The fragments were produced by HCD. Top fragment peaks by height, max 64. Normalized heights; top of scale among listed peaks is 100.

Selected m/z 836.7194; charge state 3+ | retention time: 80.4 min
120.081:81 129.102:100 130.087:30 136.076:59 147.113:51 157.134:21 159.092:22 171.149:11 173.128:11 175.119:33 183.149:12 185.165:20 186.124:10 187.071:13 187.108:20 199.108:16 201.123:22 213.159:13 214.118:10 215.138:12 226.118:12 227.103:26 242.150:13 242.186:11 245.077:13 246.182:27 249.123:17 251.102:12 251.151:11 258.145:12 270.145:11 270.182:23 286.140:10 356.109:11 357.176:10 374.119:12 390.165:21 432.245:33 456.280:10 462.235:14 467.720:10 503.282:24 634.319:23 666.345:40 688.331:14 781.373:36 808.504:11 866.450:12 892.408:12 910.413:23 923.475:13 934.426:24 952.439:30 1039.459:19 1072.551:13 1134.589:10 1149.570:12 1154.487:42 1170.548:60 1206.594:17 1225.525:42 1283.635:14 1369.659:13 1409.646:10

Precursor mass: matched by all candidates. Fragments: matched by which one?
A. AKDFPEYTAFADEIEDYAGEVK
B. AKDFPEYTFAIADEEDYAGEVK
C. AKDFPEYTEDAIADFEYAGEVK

Chosen: B (AKDFPEYTFAIADEEDYAGEVK). b and y ions matched: 11 for A, 16 for B and 8 for C.

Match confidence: almost certain, 99%
What each peak is: 120.08 is imm. F, 129.10 is y1-H2O, 130.09 is y1-NH3, 136.08 is imm. Y, 147.11 is y1, 187.07 is internal-AD, 199.11 is internal-PE-CO, 227.10 is internal-PE, 245.08 is internal-DE, 246.18 is y2, 249.12 is internal-TF, 286.14 is internal-GEV, 356.11 is internal-DEE-H2O, 357.18 is internal-AGEV, 374.12 is internal-DEE, 390.17 is internal-PEY, 432.25 is y4, 462.24 is b4, 467.72 is b8-H2O 2+, 503.28 is y5, 666.35 is y6, 688.33 is b6, 781.37 is y7, 892.41 is y8-H2O, 910.41 is y8, 934.43 is b8-H2O, 952.44 is b8, 1039.46 is y9, 1154.49 is y10, 1170.55 is b10, 1225.53 is y11, 1283.64 is b11, 1409.65 is y13